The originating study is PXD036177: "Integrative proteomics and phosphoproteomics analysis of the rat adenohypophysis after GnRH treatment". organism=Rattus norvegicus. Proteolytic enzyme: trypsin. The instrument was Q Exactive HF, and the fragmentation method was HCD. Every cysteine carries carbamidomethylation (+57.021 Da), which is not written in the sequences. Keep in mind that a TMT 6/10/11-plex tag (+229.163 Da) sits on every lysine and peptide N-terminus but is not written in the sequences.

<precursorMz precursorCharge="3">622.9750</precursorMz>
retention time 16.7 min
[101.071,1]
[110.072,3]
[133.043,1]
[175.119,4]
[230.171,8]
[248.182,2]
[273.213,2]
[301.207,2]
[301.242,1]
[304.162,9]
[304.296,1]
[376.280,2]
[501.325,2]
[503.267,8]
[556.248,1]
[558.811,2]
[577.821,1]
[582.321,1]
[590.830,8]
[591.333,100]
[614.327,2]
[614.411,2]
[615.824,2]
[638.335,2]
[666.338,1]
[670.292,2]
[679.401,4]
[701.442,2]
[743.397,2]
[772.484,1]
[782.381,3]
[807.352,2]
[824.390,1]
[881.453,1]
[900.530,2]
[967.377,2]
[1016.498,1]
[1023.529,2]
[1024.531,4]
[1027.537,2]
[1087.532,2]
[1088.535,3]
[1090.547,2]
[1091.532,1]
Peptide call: IASLSAQCHNHDER (0.99)
Mods: only the fixed ones
Formula: C73[13C]4H124N25[15N]O26S
Explained intensity: 22%
Observed mass: 1865.903 Da
Interpreted peaks:
101.071,immonium Q
110.072,immonium H
133.043,immonium C(cam)
175.119,y1
230.171,tag ion
304.162,y2
501.325,b3
556.248,y4
614.411,b4
670.292,y5
701.442,b5
772.484,b6
782.381,b12++
807.352,y6
900.530,b7
967.377,y7